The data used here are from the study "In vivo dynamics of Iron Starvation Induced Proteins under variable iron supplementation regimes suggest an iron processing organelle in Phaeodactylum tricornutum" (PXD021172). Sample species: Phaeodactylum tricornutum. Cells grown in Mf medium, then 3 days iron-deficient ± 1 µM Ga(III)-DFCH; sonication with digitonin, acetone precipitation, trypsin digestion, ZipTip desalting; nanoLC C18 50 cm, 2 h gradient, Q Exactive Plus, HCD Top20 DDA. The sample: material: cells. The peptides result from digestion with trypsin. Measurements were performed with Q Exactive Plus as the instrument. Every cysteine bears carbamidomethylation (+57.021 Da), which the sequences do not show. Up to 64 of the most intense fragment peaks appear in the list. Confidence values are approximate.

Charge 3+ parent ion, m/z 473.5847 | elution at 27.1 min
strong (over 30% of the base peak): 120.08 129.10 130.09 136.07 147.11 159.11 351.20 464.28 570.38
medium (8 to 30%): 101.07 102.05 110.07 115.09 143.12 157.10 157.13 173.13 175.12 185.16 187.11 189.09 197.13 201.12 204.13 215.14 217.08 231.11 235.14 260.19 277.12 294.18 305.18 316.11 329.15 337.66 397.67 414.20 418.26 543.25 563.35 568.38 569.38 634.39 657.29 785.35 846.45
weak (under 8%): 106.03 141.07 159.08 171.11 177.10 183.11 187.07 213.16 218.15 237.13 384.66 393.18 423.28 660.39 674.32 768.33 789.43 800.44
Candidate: AARDENQAVLGFK (99%)
PTMs: none
Theoretical neutral mass: 1417.7314 Da
Precursor mass error: +0.6 ppm
Bonds covered: 9 of 12
Peak assignments: {"y1": 147.11, "y2": 294.18, "y3": 351.20, "y4": 464.28, "y5": 563.35, "y6": 634.39, "b4": 414.20, "b5": 543.25, "b6": 657.29, "b6(2+)": 329.15, "b7": 785.35, "b7(2+)": 393.18, "y1-H2O": 129.10, "y1-NH3": 130.09, "b7-NH3(2+)": 384.66, "a2": 115.09, "immonium Q": 101.07, "immonium E": 102.05, "immonium F": 120.08}